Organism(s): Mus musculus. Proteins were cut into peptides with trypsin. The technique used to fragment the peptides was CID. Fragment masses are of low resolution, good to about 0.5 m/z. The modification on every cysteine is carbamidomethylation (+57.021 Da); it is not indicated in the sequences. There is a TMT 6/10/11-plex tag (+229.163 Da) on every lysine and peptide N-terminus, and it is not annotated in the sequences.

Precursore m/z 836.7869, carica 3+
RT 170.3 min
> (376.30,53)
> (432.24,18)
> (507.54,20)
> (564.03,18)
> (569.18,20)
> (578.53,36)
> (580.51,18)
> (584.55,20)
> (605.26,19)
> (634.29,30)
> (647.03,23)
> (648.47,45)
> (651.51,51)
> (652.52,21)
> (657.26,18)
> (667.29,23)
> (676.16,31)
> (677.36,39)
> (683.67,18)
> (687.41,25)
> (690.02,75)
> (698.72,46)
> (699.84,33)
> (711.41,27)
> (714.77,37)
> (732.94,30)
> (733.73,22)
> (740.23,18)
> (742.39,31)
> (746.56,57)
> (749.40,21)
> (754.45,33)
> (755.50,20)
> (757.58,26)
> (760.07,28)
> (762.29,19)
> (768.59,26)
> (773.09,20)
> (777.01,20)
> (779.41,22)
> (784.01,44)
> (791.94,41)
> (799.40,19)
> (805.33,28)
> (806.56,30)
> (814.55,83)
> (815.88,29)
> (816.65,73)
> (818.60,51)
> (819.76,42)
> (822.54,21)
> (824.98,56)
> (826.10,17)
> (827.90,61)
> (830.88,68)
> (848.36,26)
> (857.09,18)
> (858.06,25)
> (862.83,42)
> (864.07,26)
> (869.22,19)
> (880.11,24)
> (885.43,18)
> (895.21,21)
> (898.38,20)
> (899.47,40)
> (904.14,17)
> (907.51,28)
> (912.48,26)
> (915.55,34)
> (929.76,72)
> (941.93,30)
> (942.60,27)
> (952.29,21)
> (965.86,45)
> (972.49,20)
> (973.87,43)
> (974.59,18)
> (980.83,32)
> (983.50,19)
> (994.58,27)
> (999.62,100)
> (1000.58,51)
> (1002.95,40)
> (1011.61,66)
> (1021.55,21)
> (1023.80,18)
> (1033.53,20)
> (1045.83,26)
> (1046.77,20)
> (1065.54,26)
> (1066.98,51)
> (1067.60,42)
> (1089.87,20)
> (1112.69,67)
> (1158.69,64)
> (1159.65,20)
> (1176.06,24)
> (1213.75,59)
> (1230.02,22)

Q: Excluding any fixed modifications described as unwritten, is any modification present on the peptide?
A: None.

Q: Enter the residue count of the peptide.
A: The peptide is 16 residues long.

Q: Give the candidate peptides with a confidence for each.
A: WSFVYVFHTLGQYFQK
ID confidence: 0.99

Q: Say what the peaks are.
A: 376.30 is y1+; 648.47 is b8++; 651.51 is y3+; 652.52 is y3+ isotope; 676.16 is y9++; 698.72 is y15+++ or b9++; 749.40 is b4+ or y10++; 784.01 is b11++; 814.55 is y4+; 830.88 is precursor-H2O+++; 912.48 is b5+; 929.76 is b13++; 942.60 is y5+; 999.62 is y6+; 1000.58 is y6+ isotope; 1011.61 is b6+; 1066.98 is b15++; 1112.69 is y7+; 1158.69 is b7+; 1159.65 is b7+ isotope; 1213.75 is y8+